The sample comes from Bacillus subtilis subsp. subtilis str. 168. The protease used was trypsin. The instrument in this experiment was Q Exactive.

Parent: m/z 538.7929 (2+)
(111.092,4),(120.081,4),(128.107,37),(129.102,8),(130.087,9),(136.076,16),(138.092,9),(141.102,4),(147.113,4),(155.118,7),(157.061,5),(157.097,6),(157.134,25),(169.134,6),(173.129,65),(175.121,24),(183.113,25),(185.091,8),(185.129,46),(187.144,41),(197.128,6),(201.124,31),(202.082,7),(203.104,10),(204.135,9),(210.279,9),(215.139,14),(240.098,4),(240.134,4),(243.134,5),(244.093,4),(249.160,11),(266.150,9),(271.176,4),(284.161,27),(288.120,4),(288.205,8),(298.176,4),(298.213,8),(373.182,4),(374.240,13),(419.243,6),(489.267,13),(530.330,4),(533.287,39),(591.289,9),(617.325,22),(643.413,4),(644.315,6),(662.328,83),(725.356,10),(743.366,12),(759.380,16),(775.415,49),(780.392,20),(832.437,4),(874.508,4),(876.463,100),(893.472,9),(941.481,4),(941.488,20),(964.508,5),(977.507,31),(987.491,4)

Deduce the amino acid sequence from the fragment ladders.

Precursor neutral mass is 1075.571 Da (m/z 538.7929, charge state 2+).

y ions: C-terminus first, starting mass water plus a proton (19.018):
y1 175.121: +156.103 = R
y2 288.205: +113.084 = L/I
y3 419.243: +131.038 = M
y4 533.287: +114.044 = N
y5 662.328: +129.041 = E
y6 775.415: +113.087 = L/I
y7 876.463: +101.048 = T
y8 977.507: +101.044 = T
Step from the final y ion to the whole peptide (MH+): 99.07 = V

Matched to VTTLENMIR, 1075.570 Da calc. The mass differences alone cannot distinguish L from I.

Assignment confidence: near certain, 99%
Annotated peaks:
876.463  y7
662.328  y5
173.129  a2
775.415  y6
187.144  internal TL-CO
533.287  y4
977.507  y8
201.124  b2
284.161  b3-H2O
183.113  b2-H2O
175.121  y1
215.139  internal TL
489.267  y8++
203.104  internal TT
288.205  y2
185.091  internal TT-H2O
644.315  y5-H2O
197.128  internal TL-H2O
419.243  y3
243.134  internal LE
271.176  y2-NH3
244.093  internal EN